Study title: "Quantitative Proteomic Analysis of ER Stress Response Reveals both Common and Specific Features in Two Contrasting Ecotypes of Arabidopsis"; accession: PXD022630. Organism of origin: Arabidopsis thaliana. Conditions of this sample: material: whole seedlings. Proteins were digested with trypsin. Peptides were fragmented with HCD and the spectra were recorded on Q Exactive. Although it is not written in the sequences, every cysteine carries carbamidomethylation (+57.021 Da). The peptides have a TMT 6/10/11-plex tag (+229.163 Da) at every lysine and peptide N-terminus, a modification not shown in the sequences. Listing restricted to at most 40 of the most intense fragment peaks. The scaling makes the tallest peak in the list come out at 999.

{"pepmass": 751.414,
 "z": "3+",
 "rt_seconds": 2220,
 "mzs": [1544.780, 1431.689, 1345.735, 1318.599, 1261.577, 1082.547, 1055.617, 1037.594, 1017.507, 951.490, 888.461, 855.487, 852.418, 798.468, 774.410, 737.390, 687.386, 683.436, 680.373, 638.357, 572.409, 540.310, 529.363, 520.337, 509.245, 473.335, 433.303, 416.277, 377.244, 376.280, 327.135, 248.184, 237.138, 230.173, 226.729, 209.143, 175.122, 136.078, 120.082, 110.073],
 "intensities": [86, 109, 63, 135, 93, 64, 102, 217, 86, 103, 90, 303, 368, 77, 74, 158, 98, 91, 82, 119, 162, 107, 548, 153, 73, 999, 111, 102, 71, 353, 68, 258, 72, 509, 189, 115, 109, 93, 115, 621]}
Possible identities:
#1 FYFSNEENGLLHVPK | very high, 99%
Modifications: only the fixed ones | Chemical formula: C100[13C]8H160N22[15N]2O28 | Calculated monoisotopic mass: 2251.2043 Da | Explained intensity: 46% | Order not fixed by the main ion series: E7-H12
Fragment ions: 110.073: imm. H, 120.082: imm. F, 136.078: imm. Y, 230.173: intact tag, 376.280: y1, 377.244: b1, 473.335: y2, 540.310: b2, 572.409: y3, 687.386: b3, 774.410: b4, 888.461: b5, 1017.507: b6